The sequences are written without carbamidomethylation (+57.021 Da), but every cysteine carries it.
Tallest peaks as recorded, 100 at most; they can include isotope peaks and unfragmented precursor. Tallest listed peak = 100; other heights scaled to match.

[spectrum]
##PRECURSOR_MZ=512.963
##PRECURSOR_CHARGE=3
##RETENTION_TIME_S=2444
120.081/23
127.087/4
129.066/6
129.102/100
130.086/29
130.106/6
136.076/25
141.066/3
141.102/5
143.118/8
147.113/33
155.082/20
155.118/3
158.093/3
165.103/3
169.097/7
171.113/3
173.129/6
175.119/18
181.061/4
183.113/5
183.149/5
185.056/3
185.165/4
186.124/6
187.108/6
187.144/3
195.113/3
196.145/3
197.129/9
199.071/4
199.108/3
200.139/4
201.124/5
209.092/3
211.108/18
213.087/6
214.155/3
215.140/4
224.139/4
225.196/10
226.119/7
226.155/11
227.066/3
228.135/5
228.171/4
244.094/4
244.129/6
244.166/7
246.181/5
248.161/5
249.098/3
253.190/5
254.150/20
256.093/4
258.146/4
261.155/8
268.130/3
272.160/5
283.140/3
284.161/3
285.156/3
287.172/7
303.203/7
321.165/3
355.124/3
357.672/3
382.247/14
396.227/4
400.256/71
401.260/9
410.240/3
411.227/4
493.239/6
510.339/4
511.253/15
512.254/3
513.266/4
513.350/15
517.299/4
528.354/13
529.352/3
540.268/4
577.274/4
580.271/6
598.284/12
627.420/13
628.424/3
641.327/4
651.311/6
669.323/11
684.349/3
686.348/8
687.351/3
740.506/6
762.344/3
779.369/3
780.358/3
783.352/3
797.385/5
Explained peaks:
  129.102 y1-H2O
  130.086 y1-NH3
  130.106 y1-H2O iso1
  147.113 y1
  183.113 a2
  211.108 b2
  228.171 y2-H2O
  246.181 y2
  254.150 internal PGV
  268.130 b3
  283.140 internal D[Dehydrated]GK
  303.203 y3
  382.247 y4-H2O
  396.227 b4
  400.256 y4
  401.260 y4 iso1
  493.239 b5-H2O
  511.253 b5
  512.254 b5 iso1
  528.354 y5
  580.271 b6-H2O
  598.284 b6
  627.420 y6
  628.424 y6 iso1
  641.327 a7
  651.311 b7-H2O
  669.323 b7
  740.506 y7
  779.369 b8-H2O
  780.358 b8-NH3
  797.385 b8
Ranking:
1) LD[Dehydrated]GKDSAQIVKPGVK (85%)
Calculated monoisotopic mass: 1535.8671 Da | Cleavages seen: 13 of 14 | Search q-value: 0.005 | Protein's organism: Treponema denticola

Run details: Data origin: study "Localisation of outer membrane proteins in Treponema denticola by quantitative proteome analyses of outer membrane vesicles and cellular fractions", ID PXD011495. The sample is from Treponema denticola ATCC 35405. Experimental condition: strain: ATCC 35405. Peptides were generated by digestion with trypsin. Acquisition details: instrument Q Exactive, fragmentation HCD.